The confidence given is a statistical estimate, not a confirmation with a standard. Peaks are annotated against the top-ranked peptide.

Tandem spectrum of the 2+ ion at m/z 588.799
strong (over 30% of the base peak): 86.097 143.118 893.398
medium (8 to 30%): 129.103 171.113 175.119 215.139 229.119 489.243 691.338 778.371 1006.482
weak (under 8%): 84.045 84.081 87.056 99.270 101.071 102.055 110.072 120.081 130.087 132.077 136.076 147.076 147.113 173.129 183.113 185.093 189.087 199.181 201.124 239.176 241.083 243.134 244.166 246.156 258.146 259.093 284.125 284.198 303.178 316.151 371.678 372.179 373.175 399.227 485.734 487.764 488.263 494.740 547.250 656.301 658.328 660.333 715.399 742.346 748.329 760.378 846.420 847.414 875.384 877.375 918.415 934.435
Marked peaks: 175.119 = y1 +R, 303.178 = y2 +Q, 489.243 = y4 +GE, 691.338 = y6 +TT, 778.371 = y7 +S, 893.398 = y8 +D, 1006.482 = y9 +I, 171.113 = b2 +GI, 284.198 = b3 +I, 399.227 = b4 +D, 875.384 = y8-H2O, 494.740 = y9-H2O++, 143.118 = a2, 189.087 = ST internal, 201.124 = ID-CO internal, 229.119 = ID internal, 316.151 = IDS internal, 84.045 = imm. E-H2O, 86.097 = imm. L/I, 101.071 = imm. Q, 102.055 = imm. E
Proposed sequence: GIIDSTTGEQR
Match probability: 0.99
Competing matches: -
Theoretical neutral mass: 1175.5782 Da; Intensity explained: 72%; Bond coverage: 7 of 10; Order not fixed by the main ion series: G1-I2, G8-E9

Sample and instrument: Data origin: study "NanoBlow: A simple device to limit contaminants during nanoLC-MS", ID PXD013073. The analysed material came from Mus musculus. The sample: material: brain tryptic digest; dose: 100 ng peptide injected. Protein digestion was performed with trypsin. Instrument: Q Exactive, HCD.